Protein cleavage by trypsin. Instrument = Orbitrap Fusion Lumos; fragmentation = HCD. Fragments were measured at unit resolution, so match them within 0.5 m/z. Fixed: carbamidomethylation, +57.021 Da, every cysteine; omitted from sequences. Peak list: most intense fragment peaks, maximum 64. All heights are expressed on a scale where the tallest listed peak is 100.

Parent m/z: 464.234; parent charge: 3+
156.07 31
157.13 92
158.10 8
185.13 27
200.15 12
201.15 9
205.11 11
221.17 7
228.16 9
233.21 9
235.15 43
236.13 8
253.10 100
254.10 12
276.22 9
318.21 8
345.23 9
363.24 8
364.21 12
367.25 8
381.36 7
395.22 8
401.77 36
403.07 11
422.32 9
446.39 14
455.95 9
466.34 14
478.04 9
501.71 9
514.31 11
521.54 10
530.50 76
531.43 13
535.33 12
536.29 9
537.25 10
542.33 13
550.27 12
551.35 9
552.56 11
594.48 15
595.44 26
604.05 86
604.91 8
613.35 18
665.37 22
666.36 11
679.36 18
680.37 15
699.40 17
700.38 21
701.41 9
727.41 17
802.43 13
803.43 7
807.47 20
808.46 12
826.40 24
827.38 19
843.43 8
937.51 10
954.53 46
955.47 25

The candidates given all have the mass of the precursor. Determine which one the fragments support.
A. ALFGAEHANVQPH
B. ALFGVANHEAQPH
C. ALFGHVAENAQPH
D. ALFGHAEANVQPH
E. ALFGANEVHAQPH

A, which is ALFGAEHANVQPH.

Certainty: 99%
Fragment annotation: 156.07 [y1+], 157.13 [a2+], 185.13 [b2+], 235.15 [y2-H2O+], 253.10 [y2+], 363.24 [y3-H2O+], 381.36 [y3+], 401.77 [y7++], 466.34 [y8++], 501.71 [y9++], 530.50 [y10++], 604.05 [y11++], 665.37 [y6+], 666.36 [y6+ isotope], 802.43 [y7+], 803.43 [y7+ isotope]